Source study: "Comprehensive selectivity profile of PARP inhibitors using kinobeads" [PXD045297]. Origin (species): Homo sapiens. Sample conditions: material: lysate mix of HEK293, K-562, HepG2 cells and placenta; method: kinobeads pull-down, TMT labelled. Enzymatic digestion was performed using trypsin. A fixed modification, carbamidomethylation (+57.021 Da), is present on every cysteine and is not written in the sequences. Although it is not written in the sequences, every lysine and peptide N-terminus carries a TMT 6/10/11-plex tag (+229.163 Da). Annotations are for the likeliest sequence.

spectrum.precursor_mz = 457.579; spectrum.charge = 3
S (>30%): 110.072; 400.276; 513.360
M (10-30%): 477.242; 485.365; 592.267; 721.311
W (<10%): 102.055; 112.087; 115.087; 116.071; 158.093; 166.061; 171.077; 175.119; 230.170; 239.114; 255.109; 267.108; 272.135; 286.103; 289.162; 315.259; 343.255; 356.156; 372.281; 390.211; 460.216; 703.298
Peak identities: immonium H 110.072, b2 400.276, b3 513.360, a3 485.365, y4 477.242, y6 721.311, y5 592.267, cleaved tag 230.170, y1 175.119, b1 343.255, y2-NH3 272.135, a1 315.259, y6-H2O 703.298, y1-NH3 158.093, y2 289.162, immonium R-NH3 112.087, a2 372.281, y4-NH3 460.216, y3 390.211, immonium E 102.055, int(HE) 267.108, int(HE-CO) 239.114
First choice: LGIHEDSTNR
Certainty: 99%
Chemical formula: C54[13C]4H96N17[15N]O20; Monoisotopic mass: 1369.7153 Da; Matched intensity: 96%; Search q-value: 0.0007